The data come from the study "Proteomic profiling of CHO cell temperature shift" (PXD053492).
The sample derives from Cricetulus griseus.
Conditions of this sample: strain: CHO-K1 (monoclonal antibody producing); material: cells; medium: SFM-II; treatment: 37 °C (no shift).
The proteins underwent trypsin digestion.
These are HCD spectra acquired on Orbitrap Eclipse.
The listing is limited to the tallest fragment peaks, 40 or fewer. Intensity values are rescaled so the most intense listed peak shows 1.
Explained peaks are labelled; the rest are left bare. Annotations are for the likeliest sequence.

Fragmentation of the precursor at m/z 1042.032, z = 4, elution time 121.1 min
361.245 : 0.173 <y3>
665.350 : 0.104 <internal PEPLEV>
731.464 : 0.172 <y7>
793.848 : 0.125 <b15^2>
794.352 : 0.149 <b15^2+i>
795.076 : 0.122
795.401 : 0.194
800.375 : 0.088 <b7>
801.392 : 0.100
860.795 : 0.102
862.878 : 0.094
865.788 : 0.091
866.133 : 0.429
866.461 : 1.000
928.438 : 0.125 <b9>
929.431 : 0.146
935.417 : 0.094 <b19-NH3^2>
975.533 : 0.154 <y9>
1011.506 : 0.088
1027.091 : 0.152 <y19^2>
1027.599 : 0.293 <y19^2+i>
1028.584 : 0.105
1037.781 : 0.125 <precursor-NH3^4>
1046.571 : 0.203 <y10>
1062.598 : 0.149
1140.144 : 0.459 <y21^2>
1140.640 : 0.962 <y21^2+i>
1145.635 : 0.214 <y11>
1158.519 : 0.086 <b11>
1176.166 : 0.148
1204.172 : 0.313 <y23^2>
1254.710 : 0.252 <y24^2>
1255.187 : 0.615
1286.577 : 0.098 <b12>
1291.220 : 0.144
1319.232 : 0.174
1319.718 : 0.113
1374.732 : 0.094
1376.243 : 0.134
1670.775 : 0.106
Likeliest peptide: GKVEEQEGATEQENGATGAPEPLEVIKEVVAEDGTVITIK (confidence 90%)
PTMs: none; Calculated monoisotopic mass: 4164.0962 Da; Matched intensity: 51%; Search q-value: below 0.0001; Source protein: Kelch domain containing 4 (Klhdc4, G3GRV0); Position in protein: 360-399; Precursor neutral mass: 4164.099 Da; Order not fixed by the main ion series: G1-E7, G8-A9, T10-E11, E13-G15, G18-A19, P20-E21, P22-V29, E32-D33, G34-I37, T38-K40